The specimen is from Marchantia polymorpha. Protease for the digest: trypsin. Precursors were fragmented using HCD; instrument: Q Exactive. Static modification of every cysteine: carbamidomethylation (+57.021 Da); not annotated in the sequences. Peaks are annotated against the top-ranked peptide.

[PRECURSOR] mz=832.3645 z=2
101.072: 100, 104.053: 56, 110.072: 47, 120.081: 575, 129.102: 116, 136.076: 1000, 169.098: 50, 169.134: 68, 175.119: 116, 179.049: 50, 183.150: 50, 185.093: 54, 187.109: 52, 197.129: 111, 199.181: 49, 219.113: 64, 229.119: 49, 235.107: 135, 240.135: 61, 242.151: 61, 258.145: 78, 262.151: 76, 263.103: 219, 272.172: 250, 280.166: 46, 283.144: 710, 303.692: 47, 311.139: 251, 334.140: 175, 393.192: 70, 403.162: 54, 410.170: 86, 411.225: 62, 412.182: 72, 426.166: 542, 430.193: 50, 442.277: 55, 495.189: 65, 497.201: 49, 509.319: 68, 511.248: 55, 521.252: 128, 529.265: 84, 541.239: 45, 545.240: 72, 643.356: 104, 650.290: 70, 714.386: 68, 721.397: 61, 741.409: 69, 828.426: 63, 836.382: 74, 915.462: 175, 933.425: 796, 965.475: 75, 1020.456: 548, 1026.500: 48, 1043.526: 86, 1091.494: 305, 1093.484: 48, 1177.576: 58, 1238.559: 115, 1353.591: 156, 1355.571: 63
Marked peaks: 101.072 is imm. Q | 104.053 is imm. M | 120.081 is imm. F | 136.076 is imm. Y | 175.119 is y1 | 185.093 is SP internal | 219.113 is FA internal | 235.107 is FD-CO internal | 262.151 is y2 | 263.103 is FD internal | 283.144 is a2 | 311.139 is b2 | 334.140 is DFA internal | 393.192 is y3 | 410.170 is FDF internal | 426.166 is b3 | 521.252 is y4 | 541.239 is PWEQ internal | 650.290 is y5 | 933.425 is y7 | 1020.456 is y8 | 1091.494 is y9 | 1238.559 is y10 | 1353.591 is y11
Rank 1: YFDFASPWEQMSR [99%]
Mass error: +0.5 ppm; Bonds covered: 10 of 12; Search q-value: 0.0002; Taxon: Marchantia polymorpha; Neutral mass: 1662.714 Da